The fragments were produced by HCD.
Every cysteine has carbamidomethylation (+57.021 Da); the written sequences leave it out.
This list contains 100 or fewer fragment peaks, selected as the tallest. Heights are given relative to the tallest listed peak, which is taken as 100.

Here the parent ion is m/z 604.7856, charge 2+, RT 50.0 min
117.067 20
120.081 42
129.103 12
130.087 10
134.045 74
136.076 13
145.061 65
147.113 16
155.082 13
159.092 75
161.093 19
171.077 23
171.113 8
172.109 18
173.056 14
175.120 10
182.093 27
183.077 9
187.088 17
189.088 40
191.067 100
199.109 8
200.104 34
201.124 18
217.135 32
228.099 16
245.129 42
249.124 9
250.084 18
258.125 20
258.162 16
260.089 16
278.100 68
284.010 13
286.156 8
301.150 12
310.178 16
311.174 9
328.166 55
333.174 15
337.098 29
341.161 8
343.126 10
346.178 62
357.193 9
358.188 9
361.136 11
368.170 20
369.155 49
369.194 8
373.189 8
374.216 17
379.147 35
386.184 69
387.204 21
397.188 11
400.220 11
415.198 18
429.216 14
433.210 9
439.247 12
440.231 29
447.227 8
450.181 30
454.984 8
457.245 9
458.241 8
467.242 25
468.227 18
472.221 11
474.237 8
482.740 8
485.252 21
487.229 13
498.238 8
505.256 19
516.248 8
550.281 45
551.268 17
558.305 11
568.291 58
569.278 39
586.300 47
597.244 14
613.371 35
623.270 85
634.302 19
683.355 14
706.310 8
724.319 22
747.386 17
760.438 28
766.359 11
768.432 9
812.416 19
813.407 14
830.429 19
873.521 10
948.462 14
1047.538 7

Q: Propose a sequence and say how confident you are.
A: QAWVTPFTSGD [confident, 99%]

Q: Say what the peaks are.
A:
internal-SG-CO: 117.067
imm. F: 120.081
y1: 134.045
internal-SG: 145.061
imm. W: 159.092
internal-TS-CO: 161.093
internal-TS-H2O: 171.077
internal-TP-CO: 171.113
a2: 172.109
y2-H2O: 173.056
b2-H2O: 182.093
b2-NH3: 183.077
internal-TS: 189.088
y2: 191.067
internal-TP: 199.109
b2: 200.104
internal-VT: 201.124
internal-PF-CO: 217.135
internal-PF: 245.129
internal-FT: 249.124
internal-AW: 258.125
internal-WV-CO: 258.162
y3-H2O: 260.089
y3: 278.100
internal-WV: 286.156
internal-TPF-H2O: 328.166
internal-TPF: 346.178
internal-AWV: 357.193
a3: 358.188
y4-H2O: 361.136
b3-H2O: 368.170
b3-NH3: 369.155
internal-WVT-H2O: 369.194
y4: 379.147
b3: 386.184
internal-WVT: 387.204
internal-PFTS: 433.210
internal-TPFT: 447.227
internal-AWVT: 458.241
b4-H2O: 467.242
b4-NH3: 468.227
b4: 485.252
a5: 558.305
b5-H2O: 568.291
b5-NH3: 569.278
b5: 586.300
y6: 623.270
b6: 683.355
y7-H2O: 706.310
y7: 724.319
b7-H2O: 812.416
b7: 830.429